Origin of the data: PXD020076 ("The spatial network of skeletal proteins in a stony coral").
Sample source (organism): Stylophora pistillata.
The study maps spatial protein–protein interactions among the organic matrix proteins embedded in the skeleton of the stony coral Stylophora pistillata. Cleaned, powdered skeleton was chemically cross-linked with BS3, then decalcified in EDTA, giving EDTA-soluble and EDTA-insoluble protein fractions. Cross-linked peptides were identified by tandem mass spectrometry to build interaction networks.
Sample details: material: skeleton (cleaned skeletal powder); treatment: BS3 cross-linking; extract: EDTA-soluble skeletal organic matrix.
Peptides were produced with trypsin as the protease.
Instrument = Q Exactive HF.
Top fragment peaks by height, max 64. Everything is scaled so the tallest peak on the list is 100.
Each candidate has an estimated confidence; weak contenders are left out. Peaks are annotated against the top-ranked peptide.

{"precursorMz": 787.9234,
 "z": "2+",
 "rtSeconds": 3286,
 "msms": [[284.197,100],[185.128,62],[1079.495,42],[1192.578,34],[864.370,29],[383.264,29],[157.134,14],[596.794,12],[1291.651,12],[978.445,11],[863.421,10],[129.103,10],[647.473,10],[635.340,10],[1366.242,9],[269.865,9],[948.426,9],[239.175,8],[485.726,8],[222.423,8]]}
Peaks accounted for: y6 (635.34), y8 +NN (863.42), y9 +D (978.45), y10 +T (1079.50), y11 +I (1192.58), y11^2 (596.79), y12 +V (1291.65), b2 +AL (185.13), b3 +V (284.20), b4 +V (383.26), y1-H2O (129.10), a2 (157.13)
Putative IDs:
1. ALVVITDNNSGTDKK [99%]
Mods: none
Mass error: +0.7 ppm
Intensity explained: 79%
Bonds covered: 7 of 14
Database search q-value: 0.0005
Organism: Stylophora pistillata
Neutral mass: 1573.832 Da
Order taken from the database: A1-L2, S10-K15